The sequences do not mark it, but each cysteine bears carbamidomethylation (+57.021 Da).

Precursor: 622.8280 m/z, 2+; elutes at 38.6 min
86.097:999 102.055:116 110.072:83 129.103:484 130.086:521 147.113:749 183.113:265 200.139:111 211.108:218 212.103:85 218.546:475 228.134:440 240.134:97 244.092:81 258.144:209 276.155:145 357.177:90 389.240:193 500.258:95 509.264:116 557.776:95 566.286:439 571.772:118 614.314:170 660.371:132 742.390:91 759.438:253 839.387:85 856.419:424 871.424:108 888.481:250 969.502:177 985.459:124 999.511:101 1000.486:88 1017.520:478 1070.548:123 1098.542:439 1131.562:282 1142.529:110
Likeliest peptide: LNEEVRDLEK, probability 99%
PTMs: none | Calculated mass: 1243.6408 Da | Matched intensity: 84% | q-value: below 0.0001 | Protein: Tropomyosin-2 (Tm2, P09491) | Protein positions: 39-48 | Organism: Drosophila melanogaster | Stretches of unproven order: R6-D7
What each peak is: y1 147.11, y2 276.16, y3 389.24, y5 660.37, y6 759.44, y7 888.48, y8 1017.52, y8^2 509.26, y9 1131.56, y9^2 566.29, b2 228.13, b3 357.18, b7 856.42, b8 969.50, b9 1098.54, y1-H2O 129.10, y1-NH3 130.09, y2-H2O 258.14, y8-H2O 999.51, y8-NH3 1000.49, y8-H2O^2 500.26, y9-NH3^2 557.78, b2-NH3 211.11, b7-NH3 839.39, a2 200.14, a9 1070.55, prec-NH3^2 614.31, int NE 244.09, immonium L/I 86.10, immonium E 102.06

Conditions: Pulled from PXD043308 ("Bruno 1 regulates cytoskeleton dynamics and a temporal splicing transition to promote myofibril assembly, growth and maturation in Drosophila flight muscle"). Organism of origin: Drosophila melanogaster. The digest was prepared with trypsin. The mass spectrometer used was Q Exactive HF, with HCD as the fragmentation method.